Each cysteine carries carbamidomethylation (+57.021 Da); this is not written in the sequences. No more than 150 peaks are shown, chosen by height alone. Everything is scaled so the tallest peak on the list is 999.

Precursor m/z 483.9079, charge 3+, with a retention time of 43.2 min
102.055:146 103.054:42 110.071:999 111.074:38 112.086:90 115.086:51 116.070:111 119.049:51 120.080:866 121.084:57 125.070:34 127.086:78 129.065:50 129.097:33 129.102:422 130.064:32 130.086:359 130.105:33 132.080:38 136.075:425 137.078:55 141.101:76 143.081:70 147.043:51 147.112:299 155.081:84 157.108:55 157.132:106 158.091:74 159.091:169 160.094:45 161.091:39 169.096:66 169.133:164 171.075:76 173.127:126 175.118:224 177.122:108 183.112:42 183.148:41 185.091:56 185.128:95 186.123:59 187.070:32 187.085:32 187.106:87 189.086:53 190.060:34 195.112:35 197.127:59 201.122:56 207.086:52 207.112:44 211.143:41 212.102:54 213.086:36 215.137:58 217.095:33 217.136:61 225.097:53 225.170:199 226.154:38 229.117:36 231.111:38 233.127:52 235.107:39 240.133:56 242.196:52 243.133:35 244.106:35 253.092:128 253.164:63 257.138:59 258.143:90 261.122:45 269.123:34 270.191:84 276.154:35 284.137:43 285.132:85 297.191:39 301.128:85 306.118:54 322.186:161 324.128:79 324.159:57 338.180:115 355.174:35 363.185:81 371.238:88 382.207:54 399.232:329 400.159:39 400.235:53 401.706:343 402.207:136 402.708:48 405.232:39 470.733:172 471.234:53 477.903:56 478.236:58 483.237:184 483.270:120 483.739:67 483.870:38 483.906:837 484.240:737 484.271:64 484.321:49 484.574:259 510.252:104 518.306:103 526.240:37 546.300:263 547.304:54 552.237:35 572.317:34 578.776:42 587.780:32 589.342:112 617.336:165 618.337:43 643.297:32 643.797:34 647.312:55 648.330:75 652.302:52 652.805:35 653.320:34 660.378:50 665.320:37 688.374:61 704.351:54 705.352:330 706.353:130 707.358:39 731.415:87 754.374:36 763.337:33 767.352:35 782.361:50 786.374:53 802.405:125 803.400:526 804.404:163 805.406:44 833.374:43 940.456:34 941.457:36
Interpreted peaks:
102.06 → Imm-E
110.07 → Imm-H
111.07 → Imm-H 13C
112.09 → Imm-R-NH3
115.09 → internal-AA-CO
120.08 → Imm-F
121.08 → Imm-F 13C
127.09 → b2-NH3^2
129.10 → y1-H2O
130.09 → y1-NH3
130.11 → y1-H2O 13C
143.08 → internal-AA
147.11 → y1
187.07 → internal-AD
207.11 → internal-FS-CO
215.14 → internal-LE-CO
217.10 → internal-FS-H2O
225.10 → internal-DH-CO
235.11 → internal-FS
242.20 → a2
243.13 → internal-LE
253.09 → internal-DH
253.16 → b2-NH3
257.14 → internal-HF-CO
258.14 → y2-H2O
270.19 → b2
276.15 → y2
285.13 → internal-HF
324.13 → internal-ADH
324.16 → y5^2
363.19 → y3
371.24 → a3
382.21 → b3-NH3
399.23 → b3
400.16 → internal-DHF
400.24 → b3 13C
470.73 → b8^2
471.23 → b8^2 13C
477.90 → p-H2O^3
478.24 → p-H2O^3 13C
483.91 → p^3
484.24 → p^3 13C
484.57 → p^3 13C2
510.25 → y4
518.31 → a4
526.24 → y9^2
546.30 → b4
547.30 → b4 13C
578.78 → b10-H2O^2
587.78 → b10^2
589.34 → a5
617.34 → b5
618.34 → b5 13C
643.30 → b11-H2O^2
643.80 → b11-H2O^2 13C
647.31 → y5
652.30 → b11^2
652.81 → b11^2 13C
660.38 → a6
688.37 → b6
786.37 → b7-NH3
803.40 → b7
804.40 → b7 13C
805.41 → b7 13C2
833.37 → y7
940.46 → b8
941.46 → b8 13C
Shortlist:
1. RLEFAADHFSEK (confidence 99%)
Mods: none
Matched intensity: 59%
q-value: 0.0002
Protein: CAAX prenyl protease (Bma-fce-1, A0A1I9G4L4)
Residues: 396-407
Neutral mass: 1448.702 Da

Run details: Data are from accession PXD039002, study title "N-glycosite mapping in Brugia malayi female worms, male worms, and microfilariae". The sample is from Brugia malayi. The peptides come from proteins digested with trypsin. Data were collected with HCD fragmentation on Q Exactive.